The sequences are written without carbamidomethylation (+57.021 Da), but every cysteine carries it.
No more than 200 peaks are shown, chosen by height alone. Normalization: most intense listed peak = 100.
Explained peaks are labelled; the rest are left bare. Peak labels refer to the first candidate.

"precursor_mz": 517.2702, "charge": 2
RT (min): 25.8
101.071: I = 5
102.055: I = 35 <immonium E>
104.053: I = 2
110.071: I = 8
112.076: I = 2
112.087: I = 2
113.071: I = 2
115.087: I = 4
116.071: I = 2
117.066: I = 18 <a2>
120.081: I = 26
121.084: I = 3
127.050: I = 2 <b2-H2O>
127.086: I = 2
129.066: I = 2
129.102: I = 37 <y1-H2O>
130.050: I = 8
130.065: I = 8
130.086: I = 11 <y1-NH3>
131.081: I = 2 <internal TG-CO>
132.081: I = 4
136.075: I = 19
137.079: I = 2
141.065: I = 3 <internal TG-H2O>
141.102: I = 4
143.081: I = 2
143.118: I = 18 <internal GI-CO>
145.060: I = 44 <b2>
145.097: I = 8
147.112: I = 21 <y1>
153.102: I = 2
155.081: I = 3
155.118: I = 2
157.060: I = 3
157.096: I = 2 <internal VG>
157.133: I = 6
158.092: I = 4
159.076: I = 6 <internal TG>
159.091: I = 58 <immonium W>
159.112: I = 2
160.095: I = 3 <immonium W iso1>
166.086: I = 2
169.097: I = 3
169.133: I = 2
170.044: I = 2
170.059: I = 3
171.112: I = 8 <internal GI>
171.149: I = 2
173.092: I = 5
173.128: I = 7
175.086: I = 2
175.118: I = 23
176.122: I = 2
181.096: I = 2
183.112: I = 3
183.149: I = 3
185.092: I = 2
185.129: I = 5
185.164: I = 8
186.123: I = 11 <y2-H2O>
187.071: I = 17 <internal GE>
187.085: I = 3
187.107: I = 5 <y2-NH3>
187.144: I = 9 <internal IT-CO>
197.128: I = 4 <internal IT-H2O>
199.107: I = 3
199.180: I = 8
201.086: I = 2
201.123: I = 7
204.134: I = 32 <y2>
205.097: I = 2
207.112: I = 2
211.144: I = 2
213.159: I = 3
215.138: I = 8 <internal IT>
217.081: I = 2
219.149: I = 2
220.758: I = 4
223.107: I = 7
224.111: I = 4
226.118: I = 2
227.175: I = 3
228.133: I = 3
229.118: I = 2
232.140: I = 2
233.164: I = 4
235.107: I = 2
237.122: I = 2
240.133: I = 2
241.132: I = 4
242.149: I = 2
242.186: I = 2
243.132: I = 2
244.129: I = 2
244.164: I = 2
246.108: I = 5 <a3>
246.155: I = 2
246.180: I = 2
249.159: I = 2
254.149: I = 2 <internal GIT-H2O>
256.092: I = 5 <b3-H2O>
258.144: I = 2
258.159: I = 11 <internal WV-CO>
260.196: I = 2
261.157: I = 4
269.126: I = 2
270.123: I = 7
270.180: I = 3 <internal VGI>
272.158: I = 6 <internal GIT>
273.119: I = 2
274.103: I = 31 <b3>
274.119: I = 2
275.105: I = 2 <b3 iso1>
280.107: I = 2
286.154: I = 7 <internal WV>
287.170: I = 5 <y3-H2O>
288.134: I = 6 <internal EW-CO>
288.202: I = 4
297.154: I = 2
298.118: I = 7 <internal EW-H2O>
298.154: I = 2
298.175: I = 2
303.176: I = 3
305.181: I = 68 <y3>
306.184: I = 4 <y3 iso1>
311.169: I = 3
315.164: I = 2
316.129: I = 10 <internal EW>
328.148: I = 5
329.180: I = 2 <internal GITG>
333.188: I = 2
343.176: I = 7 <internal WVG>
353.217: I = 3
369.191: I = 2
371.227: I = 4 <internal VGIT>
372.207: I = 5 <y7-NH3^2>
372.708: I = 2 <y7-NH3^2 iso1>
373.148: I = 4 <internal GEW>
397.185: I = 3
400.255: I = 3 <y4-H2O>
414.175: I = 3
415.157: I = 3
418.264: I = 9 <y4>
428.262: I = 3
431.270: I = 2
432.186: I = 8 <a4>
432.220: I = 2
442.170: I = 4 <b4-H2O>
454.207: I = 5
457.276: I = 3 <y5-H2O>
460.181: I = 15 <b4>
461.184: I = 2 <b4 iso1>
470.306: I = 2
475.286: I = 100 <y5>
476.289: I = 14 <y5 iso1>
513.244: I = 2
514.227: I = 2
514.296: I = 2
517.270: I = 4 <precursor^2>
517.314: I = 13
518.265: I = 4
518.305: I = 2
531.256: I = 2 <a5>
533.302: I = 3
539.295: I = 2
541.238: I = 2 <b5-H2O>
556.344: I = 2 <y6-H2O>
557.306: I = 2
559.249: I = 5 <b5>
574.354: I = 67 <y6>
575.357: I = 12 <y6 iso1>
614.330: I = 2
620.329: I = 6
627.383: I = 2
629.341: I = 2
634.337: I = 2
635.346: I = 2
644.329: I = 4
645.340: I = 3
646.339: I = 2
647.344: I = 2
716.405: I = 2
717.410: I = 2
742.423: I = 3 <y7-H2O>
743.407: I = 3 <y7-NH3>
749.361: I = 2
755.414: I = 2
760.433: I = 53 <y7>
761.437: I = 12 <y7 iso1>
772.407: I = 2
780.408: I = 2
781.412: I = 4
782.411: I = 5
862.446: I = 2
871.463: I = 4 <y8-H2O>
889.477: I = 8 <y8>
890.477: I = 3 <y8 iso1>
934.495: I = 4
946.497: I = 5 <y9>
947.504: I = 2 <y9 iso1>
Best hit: SGEWVGITGK
Estimated confidence: very strong, 99%
Modifications: none
Formula: C46H72N12O15
Calculated monoisotopic mass: 1032.5240 Da
Explained intensity: 66%
Measured neutral mass: 1032.526 Da
Order not shown by the fragments: none

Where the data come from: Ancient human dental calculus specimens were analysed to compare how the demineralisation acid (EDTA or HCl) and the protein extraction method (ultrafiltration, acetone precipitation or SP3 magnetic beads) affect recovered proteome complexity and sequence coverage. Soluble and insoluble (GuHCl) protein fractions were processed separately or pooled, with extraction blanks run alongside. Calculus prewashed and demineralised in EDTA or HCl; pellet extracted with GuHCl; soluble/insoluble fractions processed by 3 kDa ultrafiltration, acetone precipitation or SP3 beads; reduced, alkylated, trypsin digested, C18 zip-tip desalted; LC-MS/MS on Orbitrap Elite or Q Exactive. Sample details: organism: Homo sapiens; material: ancient dental calculus; protein fraction: insoluble (GuHCl). Proteins were proteolysed with trypsin.